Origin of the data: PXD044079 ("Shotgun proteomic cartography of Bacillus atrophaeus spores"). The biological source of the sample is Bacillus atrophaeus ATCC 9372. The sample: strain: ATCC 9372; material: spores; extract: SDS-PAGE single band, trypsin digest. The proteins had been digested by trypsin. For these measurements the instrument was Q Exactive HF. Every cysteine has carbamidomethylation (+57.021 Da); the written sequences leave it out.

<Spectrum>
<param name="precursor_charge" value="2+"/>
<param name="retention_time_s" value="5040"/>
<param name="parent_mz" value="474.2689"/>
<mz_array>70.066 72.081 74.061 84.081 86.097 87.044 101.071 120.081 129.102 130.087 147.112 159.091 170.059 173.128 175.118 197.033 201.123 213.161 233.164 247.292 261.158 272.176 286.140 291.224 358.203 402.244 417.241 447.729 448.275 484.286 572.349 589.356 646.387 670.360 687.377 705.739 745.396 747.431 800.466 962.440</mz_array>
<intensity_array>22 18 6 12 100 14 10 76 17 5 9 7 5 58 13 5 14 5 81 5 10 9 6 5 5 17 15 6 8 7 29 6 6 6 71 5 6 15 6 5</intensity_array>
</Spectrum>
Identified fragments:
| m/z | ion |
|---|---|
| 86.097 | immonium L/I |
| 120.081 | immonium F |
| 175.118 | y1 |
| 233.164 | a2 |
| 261.158 | b2 |
| 286.140 | internal-IDG |
| 402.244 | y3 |
| 572.349 | y5 |
| 687.377 | y6 |
| 800.466 | y7 |
Leading candidate: FIDGILNR
Chance of being right: 0.99
Molecular formula: C43H70N12O12; Calculated monoisotopic mass: 946.5236 Da; Precursor mass error: -0.4 ppm; Residues the ladder does not order: G4-I5, L6-N7